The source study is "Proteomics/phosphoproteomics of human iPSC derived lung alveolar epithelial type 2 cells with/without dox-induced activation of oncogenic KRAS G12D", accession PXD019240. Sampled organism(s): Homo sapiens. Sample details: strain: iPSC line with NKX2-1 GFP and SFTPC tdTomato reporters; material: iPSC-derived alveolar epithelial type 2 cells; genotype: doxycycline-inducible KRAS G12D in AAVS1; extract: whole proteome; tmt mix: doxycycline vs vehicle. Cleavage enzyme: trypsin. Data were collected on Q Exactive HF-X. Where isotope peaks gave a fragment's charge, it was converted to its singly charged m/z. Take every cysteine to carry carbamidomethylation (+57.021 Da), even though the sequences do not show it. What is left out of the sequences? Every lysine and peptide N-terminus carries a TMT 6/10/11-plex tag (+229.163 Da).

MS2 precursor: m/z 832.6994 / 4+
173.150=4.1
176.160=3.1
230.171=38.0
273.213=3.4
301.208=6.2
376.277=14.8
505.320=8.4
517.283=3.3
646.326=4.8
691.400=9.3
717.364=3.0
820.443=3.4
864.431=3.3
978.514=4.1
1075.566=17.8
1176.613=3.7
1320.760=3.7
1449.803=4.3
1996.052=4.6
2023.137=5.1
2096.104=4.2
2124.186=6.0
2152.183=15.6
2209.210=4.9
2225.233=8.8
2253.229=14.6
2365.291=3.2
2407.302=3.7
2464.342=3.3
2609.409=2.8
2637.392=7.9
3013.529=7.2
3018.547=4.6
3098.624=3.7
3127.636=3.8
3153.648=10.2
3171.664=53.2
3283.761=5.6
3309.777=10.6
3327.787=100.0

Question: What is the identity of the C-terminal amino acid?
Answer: Lysine, i.e. K.

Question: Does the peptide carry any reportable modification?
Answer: Negative.

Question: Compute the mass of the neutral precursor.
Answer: It is 3326.768 Da, since (m/z − 1.00728) × 4 gives that value.

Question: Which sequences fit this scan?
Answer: ASEEAFVKESKEETPGTEWEK (99%)

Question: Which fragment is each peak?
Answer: 376.277 y1, 505.320 y2, 691.400 y3, 820.443 y4, 978.514 y6, 1075.566 y7, 1176.613 y8, 2365.291 y14, 2464.342 y15, 301.208 b1, 517.283 b3, 646.326 b4, 717.364 b5, 864.431 b6, 1320.760 b8, 1449.803 b9, 2023.137 b12, 2152.183 b13, 2253.229 b14, 2407.302 b16, 2637.392 b18, 273.213 a1, 2124.186 a13, 2225.233 a14, 2609.409 a18, 3327.787 parent, 230.171 intact tag

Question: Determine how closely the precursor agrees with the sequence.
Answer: m/z calculated: 832.6996. Resulting error: -0.3 ppm.

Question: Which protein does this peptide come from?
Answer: Clathrin light chain B (CLTB, P09497), residues 174 to 194.

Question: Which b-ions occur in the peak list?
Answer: b1, b3, b4, b5, b6, b8, b9, b12, b13, b14, b16 and b18.

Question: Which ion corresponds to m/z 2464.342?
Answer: For m/z 2464.342, the assignment is y15: the last 15 residues (VKESKEETPGTEWEK), charge 1+.